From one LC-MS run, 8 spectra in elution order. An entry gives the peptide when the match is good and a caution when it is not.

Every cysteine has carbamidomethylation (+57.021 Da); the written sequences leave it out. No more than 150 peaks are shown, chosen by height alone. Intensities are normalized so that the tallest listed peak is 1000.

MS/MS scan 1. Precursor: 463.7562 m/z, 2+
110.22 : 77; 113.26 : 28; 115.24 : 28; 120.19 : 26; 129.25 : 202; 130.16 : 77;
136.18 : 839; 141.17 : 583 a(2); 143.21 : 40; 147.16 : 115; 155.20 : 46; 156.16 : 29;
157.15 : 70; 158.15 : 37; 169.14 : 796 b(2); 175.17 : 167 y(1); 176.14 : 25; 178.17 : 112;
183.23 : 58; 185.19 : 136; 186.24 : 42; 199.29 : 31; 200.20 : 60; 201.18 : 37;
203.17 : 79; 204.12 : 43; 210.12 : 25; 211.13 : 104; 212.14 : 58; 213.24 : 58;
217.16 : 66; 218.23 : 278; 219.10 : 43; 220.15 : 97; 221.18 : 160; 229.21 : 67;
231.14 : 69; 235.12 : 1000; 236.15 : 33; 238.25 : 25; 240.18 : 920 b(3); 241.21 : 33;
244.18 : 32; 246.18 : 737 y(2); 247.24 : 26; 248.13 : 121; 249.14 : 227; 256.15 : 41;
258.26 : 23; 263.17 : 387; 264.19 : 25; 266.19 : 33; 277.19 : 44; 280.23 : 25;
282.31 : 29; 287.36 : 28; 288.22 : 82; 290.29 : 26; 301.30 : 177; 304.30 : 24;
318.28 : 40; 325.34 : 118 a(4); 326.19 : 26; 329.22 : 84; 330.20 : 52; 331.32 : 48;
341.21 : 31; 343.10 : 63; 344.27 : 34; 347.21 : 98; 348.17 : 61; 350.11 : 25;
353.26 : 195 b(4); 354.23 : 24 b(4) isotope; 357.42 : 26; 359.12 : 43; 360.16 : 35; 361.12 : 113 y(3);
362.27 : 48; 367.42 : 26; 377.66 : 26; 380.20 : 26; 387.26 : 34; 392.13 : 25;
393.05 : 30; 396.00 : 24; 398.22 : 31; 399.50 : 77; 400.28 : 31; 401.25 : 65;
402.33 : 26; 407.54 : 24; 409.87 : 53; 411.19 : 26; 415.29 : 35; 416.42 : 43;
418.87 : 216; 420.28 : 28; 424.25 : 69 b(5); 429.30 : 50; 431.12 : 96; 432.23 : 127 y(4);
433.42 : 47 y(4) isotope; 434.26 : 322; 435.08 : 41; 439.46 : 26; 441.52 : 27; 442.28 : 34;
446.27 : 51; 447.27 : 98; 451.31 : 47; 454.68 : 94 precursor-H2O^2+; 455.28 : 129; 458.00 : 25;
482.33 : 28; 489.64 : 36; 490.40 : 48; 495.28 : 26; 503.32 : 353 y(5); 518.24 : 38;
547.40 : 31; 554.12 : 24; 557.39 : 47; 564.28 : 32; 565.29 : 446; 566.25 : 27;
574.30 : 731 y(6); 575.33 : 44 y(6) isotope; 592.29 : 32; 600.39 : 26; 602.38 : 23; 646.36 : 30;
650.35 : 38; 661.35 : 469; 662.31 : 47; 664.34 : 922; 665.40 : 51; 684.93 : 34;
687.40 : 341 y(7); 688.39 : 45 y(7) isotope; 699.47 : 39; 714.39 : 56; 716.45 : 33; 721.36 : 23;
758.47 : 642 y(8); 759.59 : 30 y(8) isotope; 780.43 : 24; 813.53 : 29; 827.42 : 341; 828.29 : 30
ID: (+26)-AAALAAADAR (confidence 0.80)
Neutral mass: 925.498 Da

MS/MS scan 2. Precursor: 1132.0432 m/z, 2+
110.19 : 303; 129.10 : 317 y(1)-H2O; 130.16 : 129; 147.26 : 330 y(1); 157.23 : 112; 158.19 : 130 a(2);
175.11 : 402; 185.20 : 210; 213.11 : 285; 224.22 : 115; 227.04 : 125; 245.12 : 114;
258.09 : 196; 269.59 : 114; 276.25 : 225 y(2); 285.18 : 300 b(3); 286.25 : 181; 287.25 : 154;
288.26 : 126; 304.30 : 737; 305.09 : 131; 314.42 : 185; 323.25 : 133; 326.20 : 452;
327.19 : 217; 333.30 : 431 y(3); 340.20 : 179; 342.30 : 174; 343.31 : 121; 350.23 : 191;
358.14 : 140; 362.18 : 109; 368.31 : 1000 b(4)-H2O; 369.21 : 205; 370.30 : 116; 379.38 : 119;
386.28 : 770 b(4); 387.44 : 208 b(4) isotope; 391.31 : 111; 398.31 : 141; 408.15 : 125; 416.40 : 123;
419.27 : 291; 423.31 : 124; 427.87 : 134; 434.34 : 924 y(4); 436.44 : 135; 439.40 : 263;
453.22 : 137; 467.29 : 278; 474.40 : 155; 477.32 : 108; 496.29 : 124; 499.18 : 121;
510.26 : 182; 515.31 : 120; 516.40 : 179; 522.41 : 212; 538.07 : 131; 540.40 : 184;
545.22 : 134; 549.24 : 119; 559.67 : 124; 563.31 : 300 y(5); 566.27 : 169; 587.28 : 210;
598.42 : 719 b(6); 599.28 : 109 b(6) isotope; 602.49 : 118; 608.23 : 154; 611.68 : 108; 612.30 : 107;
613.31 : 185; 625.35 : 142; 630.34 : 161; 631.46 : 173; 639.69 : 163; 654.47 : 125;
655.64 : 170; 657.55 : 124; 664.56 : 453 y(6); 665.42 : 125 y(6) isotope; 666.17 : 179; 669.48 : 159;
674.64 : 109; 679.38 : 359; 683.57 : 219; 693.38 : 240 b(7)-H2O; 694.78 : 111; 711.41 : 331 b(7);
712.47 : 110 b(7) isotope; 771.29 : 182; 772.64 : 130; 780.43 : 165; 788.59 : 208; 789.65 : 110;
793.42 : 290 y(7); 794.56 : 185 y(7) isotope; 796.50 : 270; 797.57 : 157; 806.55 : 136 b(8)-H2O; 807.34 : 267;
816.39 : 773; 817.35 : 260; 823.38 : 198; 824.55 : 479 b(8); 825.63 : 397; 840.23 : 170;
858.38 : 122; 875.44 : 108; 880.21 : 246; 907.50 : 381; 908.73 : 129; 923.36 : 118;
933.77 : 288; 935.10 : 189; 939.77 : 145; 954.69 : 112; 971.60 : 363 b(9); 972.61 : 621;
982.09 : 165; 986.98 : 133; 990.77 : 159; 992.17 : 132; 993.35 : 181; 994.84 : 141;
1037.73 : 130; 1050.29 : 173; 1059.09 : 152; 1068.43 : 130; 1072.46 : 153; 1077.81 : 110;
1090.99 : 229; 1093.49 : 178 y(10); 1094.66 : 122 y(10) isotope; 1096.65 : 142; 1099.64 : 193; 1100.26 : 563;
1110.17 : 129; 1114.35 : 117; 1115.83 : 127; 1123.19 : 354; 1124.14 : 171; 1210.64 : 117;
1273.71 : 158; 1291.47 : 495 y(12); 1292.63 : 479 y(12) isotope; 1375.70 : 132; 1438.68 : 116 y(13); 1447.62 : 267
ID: KGVTPDIIM(ox)PTGNEETETGEK selected as M+1 (confidence 0.99)
Explained intensity: 30% | Neutral mass: 2262.072 Da (M+1 peak)

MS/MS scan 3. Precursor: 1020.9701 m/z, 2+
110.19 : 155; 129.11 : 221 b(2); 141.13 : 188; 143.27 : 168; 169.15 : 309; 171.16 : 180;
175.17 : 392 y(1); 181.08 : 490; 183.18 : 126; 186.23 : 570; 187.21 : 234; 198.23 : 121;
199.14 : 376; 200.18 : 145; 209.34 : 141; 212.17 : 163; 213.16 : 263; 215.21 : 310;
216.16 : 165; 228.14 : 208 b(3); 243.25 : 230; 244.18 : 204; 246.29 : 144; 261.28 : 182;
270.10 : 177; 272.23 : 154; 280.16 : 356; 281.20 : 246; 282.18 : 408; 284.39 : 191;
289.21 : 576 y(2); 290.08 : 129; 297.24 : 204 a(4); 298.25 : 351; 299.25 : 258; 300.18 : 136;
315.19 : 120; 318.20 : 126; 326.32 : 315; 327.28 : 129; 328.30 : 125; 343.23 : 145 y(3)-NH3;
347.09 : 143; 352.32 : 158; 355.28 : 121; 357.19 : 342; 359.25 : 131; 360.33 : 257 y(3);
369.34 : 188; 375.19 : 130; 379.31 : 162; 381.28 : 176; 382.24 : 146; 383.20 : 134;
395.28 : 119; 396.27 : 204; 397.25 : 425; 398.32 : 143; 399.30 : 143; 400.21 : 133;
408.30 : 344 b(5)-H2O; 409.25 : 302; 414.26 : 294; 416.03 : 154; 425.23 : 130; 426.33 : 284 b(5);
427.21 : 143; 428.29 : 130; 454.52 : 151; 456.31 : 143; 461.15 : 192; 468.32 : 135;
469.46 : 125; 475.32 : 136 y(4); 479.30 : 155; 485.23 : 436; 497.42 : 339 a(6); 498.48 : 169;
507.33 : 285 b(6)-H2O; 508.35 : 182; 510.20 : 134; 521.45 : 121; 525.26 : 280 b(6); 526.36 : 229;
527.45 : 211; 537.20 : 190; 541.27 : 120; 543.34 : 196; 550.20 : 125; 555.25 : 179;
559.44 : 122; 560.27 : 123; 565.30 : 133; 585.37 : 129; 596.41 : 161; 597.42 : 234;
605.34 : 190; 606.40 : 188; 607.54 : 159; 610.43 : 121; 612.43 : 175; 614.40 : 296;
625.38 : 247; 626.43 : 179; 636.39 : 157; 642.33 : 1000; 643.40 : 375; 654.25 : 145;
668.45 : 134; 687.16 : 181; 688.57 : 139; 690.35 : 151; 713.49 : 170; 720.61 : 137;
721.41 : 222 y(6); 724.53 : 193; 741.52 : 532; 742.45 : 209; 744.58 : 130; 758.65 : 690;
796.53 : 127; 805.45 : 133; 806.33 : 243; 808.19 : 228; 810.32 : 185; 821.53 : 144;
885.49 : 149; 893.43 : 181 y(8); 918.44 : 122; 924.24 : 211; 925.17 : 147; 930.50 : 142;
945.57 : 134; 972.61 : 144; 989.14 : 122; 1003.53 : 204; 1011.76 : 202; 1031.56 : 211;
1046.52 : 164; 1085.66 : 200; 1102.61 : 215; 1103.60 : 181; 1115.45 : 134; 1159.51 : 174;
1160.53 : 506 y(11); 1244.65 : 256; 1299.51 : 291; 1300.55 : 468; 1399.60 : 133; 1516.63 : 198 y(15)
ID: AGVPTVPGSDGPLGDDMN(deam)ANR (confidence 0.90)
Error: +1.9 ppm | Explained intensity: 15% | Neutral mass: 2039.926 Da

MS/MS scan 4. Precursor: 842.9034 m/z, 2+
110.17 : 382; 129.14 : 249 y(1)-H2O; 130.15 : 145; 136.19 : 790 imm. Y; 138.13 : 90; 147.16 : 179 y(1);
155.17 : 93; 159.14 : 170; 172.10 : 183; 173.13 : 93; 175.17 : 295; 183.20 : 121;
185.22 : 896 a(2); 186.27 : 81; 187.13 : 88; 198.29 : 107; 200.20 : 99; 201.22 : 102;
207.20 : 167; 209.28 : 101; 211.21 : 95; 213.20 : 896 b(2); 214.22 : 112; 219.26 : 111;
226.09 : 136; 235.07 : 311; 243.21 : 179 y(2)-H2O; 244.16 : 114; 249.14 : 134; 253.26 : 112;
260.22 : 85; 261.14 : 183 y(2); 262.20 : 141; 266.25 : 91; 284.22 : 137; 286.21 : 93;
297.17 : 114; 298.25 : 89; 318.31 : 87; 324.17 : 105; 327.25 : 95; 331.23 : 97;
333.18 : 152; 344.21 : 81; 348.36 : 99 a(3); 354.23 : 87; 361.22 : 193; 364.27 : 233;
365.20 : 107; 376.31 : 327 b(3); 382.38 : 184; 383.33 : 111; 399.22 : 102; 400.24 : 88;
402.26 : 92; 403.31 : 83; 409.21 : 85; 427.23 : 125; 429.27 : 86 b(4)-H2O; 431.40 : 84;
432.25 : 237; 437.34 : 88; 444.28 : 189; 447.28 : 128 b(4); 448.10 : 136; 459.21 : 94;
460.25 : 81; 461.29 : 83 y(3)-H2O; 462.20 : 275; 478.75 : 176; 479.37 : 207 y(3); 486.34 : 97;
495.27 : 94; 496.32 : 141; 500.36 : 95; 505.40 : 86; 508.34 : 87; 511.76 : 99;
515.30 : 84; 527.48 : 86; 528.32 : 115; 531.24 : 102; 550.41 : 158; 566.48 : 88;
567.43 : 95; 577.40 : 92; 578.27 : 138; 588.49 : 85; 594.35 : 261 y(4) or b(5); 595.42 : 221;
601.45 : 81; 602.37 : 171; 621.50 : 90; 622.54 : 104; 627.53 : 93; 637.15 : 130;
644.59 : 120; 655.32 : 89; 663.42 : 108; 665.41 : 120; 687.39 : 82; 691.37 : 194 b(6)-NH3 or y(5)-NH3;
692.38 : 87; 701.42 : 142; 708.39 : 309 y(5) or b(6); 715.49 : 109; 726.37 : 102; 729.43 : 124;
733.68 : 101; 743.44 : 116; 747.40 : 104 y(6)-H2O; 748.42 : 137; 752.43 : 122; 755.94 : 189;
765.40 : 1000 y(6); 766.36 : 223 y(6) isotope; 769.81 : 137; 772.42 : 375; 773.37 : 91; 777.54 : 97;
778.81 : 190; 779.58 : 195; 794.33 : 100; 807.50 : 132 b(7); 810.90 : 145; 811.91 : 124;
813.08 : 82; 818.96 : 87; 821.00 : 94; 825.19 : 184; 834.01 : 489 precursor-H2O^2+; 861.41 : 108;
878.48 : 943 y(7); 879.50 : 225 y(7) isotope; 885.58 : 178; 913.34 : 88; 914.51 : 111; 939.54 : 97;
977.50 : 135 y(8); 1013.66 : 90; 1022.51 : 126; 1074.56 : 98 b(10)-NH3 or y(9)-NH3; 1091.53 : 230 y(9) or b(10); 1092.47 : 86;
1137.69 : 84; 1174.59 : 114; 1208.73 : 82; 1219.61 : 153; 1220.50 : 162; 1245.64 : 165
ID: VLYAM(ox)NVLGNDW(diox)NK (confidence 0.90)
Error: -0.2 ppm | Explained intensity: 36% | Neutral mass: 1683.792 Da

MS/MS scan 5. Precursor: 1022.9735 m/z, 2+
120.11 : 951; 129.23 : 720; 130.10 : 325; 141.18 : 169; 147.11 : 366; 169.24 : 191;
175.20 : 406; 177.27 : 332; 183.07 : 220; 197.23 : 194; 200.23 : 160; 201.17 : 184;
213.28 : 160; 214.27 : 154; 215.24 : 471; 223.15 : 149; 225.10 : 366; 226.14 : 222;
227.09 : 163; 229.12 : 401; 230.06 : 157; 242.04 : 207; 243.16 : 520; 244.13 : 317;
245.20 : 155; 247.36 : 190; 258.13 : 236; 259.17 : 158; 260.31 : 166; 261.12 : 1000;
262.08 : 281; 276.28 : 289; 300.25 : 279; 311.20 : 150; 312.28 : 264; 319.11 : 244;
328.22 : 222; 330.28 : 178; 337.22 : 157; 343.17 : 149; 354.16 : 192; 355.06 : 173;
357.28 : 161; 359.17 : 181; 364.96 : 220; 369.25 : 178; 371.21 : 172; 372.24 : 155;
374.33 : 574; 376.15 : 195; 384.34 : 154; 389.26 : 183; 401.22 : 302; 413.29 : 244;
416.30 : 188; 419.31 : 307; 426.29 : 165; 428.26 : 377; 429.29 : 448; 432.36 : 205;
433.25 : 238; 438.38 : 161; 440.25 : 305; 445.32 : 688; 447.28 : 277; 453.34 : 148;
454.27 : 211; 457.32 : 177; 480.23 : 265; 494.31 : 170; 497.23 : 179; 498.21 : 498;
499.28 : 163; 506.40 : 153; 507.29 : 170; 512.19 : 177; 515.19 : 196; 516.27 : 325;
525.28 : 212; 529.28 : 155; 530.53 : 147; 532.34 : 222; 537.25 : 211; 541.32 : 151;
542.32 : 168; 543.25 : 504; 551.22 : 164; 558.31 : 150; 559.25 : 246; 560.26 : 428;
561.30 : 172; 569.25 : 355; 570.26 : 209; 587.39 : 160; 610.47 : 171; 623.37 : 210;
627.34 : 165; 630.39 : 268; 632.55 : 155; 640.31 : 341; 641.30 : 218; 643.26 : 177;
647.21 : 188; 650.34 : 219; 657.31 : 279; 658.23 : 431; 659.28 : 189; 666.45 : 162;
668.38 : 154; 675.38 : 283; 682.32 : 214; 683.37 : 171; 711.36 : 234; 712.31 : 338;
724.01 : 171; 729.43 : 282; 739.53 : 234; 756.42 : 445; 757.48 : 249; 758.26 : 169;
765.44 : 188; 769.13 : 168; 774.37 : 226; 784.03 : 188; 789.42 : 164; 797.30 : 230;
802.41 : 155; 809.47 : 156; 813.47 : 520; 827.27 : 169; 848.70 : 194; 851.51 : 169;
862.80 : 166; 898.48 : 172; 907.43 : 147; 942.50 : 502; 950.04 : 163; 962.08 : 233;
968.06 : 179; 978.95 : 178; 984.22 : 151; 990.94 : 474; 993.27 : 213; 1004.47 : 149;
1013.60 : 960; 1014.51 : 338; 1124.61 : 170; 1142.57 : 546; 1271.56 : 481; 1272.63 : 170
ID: unknown
Neutral mass: 2043.932 Da

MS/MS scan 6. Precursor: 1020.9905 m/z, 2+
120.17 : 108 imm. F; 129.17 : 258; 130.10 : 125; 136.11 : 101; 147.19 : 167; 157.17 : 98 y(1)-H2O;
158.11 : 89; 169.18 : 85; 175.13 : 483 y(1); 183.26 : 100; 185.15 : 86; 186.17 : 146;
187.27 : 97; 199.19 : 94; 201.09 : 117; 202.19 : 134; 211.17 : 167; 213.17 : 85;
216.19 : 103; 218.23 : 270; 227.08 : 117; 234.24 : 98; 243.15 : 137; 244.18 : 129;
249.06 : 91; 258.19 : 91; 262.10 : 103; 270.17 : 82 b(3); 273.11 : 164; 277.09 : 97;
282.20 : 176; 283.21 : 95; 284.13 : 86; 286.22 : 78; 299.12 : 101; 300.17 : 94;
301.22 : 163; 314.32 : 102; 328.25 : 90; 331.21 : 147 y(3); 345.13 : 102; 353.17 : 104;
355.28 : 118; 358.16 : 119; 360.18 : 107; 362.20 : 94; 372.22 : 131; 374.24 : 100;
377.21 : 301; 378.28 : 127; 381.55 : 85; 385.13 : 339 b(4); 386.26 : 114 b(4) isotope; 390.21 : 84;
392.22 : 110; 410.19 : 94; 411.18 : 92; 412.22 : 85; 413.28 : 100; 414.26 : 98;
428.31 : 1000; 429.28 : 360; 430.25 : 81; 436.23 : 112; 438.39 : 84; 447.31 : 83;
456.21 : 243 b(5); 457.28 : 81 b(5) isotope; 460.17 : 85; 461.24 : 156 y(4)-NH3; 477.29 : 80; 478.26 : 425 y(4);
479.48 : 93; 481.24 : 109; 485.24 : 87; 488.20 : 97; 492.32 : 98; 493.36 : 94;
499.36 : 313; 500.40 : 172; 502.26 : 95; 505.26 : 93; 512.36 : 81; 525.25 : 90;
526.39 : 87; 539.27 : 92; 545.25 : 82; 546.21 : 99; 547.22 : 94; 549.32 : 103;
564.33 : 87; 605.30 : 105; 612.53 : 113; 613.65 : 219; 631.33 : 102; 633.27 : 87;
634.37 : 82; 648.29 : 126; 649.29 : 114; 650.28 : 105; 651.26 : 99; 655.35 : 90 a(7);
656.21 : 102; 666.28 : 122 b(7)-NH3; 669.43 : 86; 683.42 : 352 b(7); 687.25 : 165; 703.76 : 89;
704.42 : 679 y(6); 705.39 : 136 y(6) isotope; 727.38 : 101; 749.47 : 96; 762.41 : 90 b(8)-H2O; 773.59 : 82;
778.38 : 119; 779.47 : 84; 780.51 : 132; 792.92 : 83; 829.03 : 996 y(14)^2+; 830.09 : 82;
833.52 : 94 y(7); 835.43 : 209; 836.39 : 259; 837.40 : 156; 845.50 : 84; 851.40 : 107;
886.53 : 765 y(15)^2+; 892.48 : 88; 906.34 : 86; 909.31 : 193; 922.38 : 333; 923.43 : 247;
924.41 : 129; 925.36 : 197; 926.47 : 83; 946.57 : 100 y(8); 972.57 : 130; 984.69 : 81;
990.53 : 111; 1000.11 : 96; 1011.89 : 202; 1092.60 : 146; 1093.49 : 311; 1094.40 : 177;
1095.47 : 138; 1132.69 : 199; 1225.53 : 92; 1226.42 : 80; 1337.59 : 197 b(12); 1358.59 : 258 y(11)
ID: (+26)-AGDDAARPEWLEPEFGVR (confidence 0.80)
Neutral mass: 2039.966 Da

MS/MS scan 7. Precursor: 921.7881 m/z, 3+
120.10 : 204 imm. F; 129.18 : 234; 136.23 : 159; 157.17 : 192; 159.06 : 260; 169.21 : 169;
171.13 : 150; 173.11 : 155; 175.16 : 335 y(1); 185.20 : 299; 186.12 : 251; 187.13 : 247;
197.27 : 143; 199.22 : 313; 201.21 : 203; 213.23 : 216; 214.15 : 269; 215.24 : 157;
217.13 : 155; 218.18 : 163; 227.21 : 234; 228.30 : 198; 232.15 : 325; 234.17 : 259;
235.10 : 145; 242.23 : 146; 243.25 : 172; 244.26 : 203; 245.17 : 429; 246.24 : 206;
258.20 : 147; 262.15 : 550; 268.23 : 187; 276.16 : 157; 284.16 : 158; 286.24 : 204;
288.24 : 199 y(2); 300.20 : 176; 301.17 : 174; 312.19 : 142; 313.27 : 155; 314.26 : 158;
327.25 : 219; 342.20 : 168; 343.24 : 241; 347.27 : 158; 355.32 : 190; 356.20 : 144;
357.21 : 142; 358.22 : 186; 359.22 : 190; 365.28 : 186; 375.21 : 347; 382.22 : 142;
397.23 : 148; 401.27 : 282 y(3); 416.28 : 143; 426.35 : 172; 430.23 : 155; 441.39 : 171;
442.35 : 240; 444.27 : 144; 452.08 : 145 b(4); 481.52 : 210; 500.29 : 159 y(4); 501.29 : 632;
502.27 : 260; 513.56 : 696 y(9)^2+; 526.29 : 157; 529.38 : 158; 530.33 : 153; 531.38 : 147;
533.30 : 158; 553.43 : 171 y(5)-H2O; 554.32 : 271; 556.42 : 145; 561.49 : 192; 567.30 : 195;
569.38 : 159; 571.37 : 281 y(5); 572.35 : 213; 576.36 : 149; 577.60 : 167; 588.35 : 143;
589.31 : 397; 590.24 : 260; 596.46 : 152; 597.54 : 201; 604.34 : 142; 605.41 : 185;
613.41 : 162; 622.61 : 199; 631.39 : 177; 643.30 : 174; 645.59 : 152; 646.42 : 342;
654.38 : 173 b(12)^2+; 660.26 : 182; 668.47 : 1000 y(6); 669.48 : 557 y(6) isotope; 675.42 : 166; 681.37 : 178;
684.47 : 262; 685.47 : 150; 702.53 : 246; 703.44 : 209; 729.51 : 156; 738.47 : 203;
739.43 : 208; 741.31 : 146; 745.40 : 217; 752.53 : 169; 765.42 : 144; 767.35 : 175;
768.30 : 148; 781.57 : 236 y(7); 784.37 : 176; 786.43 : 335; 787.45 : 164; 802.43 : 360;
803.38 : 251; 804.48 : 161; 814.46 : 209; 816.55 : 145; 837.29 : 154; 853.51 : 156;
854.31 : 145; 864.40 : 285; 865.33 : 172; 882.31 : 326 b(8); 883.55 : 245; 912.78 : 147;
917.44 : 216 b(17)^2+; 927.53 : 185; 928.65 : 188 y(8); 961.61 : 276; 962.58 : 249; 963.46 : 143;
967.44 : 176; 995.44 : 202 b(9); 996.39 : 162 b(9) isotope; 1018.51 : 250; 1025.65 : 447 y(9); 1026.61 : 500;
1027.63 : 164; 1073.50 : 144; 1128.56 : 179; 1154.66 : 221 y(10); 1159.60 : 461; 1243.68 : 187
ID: CGFSDDTVIVNVQGDEPM(ox)IPAVIIR selected as M+2 (confidence 0.85); or CGFSDDTVIVN(deam)VQGDEPM(ox)IPAVIIR selected as M+1 (confidence 0.10)
The 1 Da shift has two readings: isotope or deamidation.
Explained intensity: 19% | Neutral mass: 2762.342 Da (M+2 peak)

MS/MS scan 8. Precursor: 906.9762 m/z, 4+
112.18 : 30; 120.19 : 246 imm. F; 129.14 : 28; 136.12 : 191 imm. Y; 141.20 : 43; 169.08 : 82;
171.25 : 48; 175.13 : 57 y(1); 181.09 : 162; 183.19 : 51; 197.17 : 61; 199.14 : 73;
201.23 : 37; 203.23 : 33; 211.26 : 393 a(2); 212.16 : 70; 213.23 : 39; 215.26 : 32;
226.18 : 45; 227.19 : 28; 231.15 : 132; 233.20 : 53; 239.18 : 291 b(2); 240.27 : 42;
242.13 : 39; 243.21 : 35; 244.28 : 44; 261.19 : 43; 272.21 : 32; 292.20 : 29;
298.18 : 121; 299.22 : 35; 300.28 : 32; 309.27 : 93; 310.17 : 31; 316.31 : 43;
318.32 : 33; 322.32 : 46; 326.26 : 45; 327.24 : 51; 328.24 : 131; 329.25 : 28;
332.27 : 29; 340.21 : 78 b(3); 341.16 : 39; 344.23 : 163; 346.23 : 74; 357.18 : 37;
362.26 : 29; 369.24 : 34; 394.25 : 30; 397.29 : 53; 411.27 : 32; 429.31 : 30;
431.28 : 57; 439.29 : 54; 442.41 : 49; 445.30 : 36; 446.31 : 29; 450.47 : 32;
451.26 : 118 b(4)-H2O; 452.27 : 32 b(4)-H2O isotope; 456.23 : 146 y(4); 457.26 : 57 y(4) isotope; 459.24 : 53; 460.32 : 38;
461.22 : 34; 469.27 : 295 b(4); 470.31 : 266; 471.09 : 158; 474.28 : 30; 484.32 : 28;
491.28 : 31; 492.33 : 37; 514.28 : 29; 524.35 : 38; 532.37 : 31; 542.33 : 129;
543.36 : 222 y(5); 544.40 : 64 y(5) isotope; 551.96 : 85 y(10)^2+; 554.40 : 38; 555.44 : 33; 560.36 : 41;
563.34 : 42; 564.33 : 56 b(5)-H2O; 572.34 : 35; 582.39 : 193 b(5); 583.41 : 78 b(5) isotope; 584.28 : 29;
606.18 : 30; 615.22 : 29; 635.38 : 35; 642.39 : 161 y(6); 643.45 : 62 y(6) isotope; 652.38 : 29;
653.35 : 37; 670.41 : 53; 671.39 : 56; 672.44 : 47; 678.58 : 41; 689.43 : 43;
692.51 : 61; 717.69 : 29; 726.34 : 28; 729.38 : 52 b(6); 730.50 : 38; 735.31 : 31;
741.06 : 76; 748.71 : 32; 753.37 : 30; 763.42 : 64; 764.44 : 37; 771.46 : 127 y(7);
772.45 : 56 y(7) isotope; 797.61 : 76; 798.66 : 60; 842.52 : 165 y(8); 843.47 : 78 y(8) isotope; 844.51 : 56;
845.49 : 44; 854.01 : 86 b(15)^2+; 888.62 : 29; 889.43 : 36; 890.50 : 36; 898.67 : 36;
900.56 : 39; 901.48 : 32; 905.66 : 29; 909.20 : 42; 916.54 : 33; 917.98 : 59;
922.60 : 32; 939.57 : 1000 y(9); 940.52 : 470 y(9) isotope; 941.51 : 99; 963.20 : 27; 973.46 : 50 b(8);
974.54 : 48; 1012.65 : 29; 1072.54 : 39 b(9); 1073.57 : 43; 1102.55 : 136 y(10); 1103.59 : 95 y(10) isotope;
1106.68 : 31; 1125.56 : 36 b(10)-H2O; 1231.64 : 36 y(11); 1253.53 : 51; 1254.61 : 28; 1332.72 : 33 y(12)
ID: (+26)-IVTEIFDEVAEAHLIQPTFITEYPAEVSPLAR (confidence 0.85)
Error: -0.2 ppm | Explained intensity: 48% | Neutral mass: 3623.876 Da

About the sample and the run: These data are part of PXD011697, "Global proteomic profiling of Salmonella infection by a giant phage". The sample: organism: Salmonella enterica serovar Typhimurium; material: cells; medium: M9CA medium with glucose. The peptides come from proteins digested with trypsin. Spectra were acquired on Orbitrap Fusion Lumos. Fragment masses are of low resolution, good to about 0.5 m/z.